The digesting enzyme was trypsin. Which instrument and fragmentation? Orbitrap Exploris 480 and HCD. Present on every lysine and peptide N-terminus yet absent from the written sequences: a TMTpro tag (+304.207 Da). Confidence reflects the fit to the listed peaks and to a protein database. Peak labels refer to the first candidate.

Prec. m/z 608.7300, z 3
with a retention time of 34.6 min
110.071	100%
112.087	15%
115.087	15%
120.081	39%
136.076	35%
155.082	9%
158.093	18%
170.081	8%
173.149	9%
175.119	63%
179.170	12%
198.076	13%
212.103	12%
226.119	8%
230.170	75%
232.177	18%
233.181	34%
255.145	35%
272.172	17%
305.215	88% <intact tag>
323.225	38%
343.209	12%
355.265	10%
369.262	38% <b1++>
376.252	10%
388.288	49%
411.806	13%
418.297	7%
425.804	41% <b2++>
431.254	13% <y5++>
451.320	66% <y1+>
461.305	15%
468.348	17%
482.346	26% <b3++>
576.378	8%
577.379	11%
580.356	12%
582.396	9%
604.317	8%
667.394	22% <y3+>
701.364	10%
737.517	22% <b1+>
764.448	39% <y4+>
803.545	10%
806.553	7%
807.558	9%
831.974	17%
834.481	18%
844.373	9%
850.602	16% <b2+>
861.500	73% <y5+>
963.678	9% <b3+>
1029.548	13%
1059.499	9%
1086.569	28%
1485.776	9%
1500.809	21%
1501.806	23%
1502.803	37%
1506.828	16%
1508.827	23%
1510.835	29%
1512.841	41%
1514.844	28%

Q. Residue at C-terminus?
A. That is lysine (K).

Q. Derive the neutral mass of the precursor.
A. Using (m/z − 1.00728) × 3, the mass is 1823.168 Da.

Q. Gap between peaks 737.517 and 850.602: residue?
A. The difference is 113.085, which corresponds to leucine or isoleucine (L/I), residue mass 113.084.

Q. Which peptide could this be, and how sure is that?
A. {"KLLPPSEK": "99%"}

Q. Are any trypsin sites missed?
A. The peptide has 1, after K1.

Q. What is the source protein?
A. Heterogeneous nuclear ribonucleoprotein U-like protein 2 (HNRNPUL2, Q1KMD3), residues 631 to 638.